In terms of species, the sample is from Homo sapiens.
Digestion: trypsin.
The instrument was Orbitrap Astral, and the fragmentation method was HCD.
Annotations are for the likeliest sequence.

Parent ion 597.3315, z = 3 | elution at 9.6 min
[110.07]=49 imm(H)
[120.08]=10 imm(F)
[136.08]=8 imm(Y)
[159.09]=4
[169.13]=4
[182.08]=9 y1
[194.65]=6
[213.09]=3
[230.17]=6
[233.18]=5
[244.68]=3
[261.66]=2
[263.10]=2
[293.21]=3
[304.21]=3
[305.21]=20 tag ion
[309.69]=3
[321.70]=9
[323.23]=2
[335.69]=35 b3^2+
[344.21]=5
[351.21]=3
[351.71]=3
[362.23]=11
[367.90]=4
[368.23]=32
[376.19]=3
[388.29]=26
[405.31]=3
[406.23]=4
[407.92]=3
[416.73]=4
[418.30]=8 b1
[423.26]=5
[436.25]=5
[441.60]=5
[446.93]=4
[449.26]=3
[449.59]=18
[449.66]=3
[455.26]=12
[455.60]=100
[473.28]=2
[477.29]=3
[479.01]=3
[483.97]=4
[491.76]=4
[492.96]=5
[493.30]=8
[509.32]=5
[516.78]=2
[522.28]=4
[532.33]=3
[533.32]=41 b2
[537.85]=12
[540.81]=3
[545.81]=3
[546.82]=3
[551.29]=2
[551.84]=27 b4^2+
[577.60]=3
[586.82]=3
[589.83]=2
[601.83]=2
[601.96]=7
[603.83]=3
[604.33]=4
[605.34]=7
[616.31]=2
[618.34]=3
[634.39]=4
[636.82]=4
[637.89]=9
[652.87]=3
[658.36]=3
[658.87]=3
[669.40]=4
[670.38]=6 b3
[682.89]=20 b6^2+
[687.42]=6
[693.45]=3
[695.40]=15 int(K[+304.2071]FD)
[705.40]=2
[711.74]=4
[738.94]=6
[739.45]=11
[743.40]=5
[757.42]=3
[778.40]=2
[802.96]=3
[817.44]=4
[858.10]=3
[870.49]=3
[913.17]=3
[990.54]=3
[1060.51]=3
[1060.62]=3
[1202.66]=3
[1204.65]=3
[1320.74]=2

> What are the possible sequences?
[+304.2071]-LDHK[+304.2071]FDLMY - 0.99

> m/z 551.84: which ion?
The ion at m/z 551.84 is b4^2+, corresponding to the first 4 residues (LDHK), charge 2+.

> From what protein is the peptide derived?
Tubulin alpha chain-like 3 (TUBAL3, A6NHL2), residues 398 to 406; it is shared, with other genes numbering 6.

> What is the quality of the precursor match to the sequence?
By calculation the m/z is 597.3316, which means an error of -0.2 ppm.